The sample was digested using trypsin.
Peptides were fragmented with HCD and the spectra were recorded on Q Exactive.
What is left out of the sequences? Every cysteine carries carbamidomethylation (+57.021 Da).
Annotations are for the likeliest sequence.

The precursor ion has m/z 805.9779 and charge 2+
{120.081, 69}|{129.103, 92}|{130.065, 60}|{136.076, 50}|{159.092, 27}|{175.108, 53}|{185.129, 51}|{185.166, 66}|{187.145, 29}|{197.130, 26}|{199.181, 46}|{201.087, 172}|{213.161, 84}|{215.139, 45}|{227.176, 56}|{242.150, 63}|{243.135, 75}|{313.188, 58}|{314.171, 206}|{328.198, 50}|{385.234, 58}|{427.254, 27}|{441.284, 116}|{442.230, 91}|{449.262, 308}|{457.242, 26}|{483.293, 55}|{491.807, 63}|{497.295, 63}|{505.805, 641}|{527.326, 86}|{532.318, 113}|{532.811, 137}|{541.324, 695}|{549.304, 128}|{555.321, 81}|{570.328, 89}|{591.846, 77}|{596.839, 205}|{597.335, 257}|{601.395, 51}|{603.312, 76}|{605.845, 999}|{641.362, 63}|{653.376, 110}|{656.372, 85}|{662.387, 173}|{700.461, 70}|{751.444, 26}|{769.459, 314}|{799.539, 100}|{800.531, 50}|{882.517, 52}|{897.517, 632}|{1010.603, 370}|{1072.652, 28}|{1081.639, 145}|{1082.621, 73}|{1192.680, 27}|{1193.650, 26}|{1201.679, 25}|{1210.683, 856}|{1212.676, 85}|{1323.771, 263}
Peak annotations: 605.845 (b12^2+) | 1210.683 (b12) | 541.324 (b11^2+) | 505.805 (b10^2+) | 897.517 (b9) | 1010.603 (b10) | 769.459 (b8) | 449.262 (b9^2+) | 1323.771 (b13) | 597.335 (b12-NH3^2+) | 314.171 (int. IAE) | 596.839 (b12-H2O^2+) | 662.387 (b13^2+) | 201.087 (int. AE) | 1081.639 (b11) | 532.811 (b11-NH3^2+) | 441.284 (b5) | 532.318 (b11-H2O^2+) | 653.376 (b13-H2O^2+) | 442.230 (int. QIAE) | 656.372 (b7) | 213.161 (int. LV) | 555.321 (b6) | 243.135 (int. EL) | 185.166 (int. LV-CO) | 242.150 (int. IQ) | 497.295 (b10-NH3^2+) | 313.188 (int. QIA) | 385.234 (b8^2+) | 227.176 (int. LL) | 175.108 (y2) | 185.129 (int. AL) | 328.198 (b4) | 199.181 (int. LL-CO) | 215.139 (int. TI) | 187.145 (int. TI-CO) | 427.254 (int. IAEL) | 1192.680 (b12-H2O) | 197.130 (int. TI-H2O) | 751.444 (b8-H2O) | 1193.650 (b12-NH3) | 457.242 (int. NTIQ)
Suggested sequence: KGAALNTIQIAELLVG [99%]
Modifications: none
Calculated mass: 1609.9403 Da
Precursor mass error: +0.6 ppm
Bond coverage: 11 of 15
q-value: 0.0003
Order not fixed by the main ion series: K1-A4, V15-G16